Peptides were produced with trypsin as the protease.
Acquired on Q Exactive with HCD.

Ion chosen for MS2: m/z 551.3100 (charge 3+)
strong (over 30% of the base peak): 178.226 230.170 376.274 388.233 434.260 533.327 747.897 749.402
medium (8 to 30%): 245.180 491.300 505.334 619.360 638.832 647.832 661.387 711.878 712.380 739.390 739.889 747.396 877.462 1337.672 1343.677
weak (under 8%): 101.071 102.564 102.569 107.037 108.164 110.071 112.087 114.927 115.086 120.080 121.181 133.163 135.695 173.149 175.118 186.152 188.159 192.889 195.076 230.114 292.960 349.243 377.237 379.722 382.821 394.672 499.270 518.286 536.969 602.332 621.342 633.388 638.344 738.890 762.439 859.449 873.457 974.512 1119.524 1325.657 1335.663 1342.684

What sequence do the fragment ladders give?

A neutral mass of 1650.908 Da follows from the precursor at m/z 551.3100 with charge 3+.

For the y series, read from the C-terminus and start from water plus a proton (19.018):
y1 376.274: +357.256 = K(+229.16)
y2 491.300: +115.026 = D
y3 619.360: +128.060 = Q
Final y -> MH+: 1032.56 = a gap of unknown composition

Start at 1.007 (a proton) and follow the b series from the N-terminus:
b1 377.237: +376.230 = F with the terminal +229.16
b2 434.260: +57.023 = G
b3 533.327: +99.067 = V
b4 661.387: +128.060 = Q
b5 762.439: +101.052 = T
b6 877.462: +115.023 = D

Across the two ladders, b 877.462 to the complement of y 619.360: 156.10 = R

Calculated mass 1650.910 Da; matched peptide (tmt)-FGVQTDRQDK(tmt).

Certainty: 99%
Assignments: {"imm Q": 101.071, "imm R-NH3": 112.087, "imm F": 120.080, "tag ion": 230.170, "a1": 349.243, "y1": 376.274, "b1": 377.237, "y4-NH3²⁺": 379.722, "y4²⁺": 388.233, "b2": 434.260, "y2": 491.300, "a3": 505.334, "b3": 533.327, "y3-NH3": 602.332, "y3": 619.360, "a4": 633.388, "y9²⁺": 638.344, "b9²⁺": 638.832, "b4": 661.387, "b5": 762.439, "b6-H2O": 859.449, "y5-NH3": 873.457, "b6": 877.462, "y6-NH3": 974.512}